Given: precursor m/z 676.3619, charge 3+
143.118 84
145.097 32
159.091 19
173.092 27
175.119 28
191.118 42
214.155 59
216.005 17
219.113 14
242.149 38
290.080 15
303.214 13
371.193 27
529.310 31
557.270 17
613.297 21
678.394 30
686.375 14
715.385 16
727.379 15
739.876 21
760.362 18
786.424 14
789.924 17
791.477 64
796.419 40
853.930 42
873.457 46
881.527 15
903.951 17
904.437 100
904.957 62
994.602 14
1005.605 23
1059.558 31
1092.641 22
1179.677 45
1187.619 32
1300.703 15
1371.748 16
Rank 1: (cam)-LAEWVAIQSVSAWPEKR
Match probability: 70%
Neutral mass: 2026.064 Da
Assignments:
143.118 84 a1
145.097 32 unknown
159.091 19 imm W
173.092 27 unknown
175.119 28 y1
191.118 42 unknown
214.155 59 a2
216.005 17 unknown
219.113 14 unknown
242.149 38 b2
290.080 15 unknown
303.214 13 y2
371.193 27 b3
529.310 31 y4
557.270 17 b4
613.297 21 unknown
678.394 30 unknown
686.375 14 y12^2
715.385 16 y5
727.379 15 b6
739.876 21 unknown
760.362 18 unknown
786.424 14 y6
789.924 17 unknown
791.477 64 unknown
796.419 40 unknown
853.930 42 unknown
873.457 46 y7
881.527 15 unknown
903.951 17 unknown
904.437 100 unknown
904.957 62 unknown
994.602 14 unknown
1005.605 23 unknown
1059.558 31 y9
1092.641 22 unknown
1179.677 45 unknown
1187.619 32 y10
1300.703 15 y11
1371.748 16 y12

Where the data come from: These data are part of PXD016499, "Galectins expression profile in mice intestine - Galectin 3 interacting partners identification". Organism: Mus musculus. Recorded for this sample: strain: C57BL/6; material: jejunum enterocytes. Proteins were cut into peptides with trypsin. Fragmentation mode: HCD.